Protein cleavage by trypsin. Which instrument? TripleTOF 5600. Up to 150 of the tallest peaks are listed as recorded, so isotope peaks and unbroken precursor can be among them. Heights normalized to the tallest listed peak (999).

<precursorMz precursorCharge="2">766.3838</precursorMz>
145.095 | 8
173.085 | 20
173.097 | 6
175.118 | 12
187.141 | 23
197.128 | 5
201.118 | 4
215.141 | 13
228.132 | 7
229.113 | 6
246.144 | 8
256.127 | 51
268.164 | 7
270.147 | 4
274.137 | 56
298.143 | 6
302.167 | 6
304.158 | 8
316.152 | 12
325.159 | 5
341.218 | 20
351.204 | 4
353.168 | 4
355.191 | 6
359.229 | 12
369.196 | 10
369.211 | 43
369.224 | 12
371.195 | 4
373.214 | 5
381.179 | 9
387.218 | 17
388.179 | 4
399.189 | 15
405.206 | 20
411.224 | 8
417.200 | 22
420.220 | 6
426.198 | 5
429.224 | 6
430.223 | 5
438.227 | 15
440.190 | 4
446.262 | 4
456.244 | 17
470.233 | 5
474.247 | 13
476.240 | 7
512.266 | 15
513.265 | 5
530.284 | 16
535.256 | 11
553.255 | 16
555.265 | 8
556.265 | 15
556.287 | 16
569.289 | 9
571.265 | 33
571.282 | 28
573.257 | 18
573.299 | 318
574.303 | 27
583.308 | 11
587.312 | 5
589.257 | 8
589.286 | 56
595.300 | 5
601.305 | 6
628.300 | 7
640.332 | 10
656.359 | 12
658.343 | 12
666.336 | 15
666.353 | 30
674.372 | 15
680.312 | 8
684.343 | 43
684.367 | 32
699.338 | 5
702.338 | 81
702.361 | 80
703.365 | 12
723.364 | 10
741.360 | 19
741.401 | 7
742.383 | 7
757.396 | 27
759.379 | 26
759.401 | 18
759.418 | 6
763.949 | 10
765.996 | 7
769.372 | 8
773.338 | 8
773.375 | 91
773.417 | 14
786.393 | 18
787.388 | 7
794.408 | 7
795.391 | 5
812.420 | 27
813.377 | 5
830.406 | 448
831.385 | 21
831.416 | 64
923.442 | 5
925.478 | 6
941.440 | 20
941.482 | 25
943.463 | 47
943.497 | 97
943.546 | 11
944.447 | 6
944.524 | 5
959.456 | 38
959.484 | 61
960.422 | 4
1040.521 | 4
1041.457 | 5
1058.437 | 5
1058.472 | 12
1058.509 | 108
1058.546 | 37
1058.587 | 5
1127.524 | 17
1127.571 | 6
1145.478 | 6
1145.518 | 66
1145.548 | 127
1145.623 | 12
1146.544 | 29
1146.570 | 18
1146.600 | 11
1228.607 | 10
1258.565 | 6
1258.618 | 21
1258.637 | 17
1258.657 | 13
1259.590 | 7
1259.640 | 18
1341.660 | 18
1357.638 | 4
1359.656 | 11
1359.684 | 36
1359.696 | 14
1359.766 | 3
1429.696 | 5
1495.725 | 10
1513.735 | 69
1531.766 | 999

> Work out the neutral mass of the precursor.
A neutral mass of 1530.753 Da follows from (m/z − 1.00728) × 2.

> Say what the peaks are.
175.118: y1, 304.158: y2, 405.206: y3, 476.240: y4, 573.299: y5, 702.338: y6, 773.375: y7, 830.406: y8, 943.497: y9, 1058.509: y10, 1145.548: y11, 1258.618: y12, 1359.684: y13, 274.137: b3, 387.218: b4, 474.247: b5, 589.286: b6, 702.361: b7, 759.379: b8, 959.456: b10, 1127.571: b12, 1228.607: b13, 1357.638: b14, 388.179: y3-NH3, 556.265: y5-NH3, 684.343: y6-H2O, 813.377: y8-NH3, 925.478: y9-H2O, 1127.524: y11-H2O, 1341.660: y13-H2O, 256.127: b3-H2O, 369.211: b4-H2O, 456.244: b5-H2O, 571.265: b6-H2O, 684.367: b7-H2O, 741.360: b8-H2O, 812.420: b9-H2O, 941.440: b10-H2O, 145.095: a2, 246.144: a3, 359.229: a4, 674.372: a7, 302.167: int(TLS), 574.303: y5 13C, 703.365: b7 13C, 831.416: y8 13C, 1146.544: y11 13C

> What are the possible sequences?
TATLSDLGAEPATER [0.99]

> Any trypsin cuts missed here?
Missed cleavages: none.

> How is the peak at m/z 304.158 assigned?
The ion observed at m/z 304.158 is y2. It represents the last 2 residues (ER), charge 1+.

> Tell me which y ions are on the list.
y1, y2, y3, y4, y5, y6, y7, y8, y9, y10, y11, y12 and y13.

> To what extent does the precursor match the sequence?
We calculate m/z 766.3836, so the error is +0.3 ppm.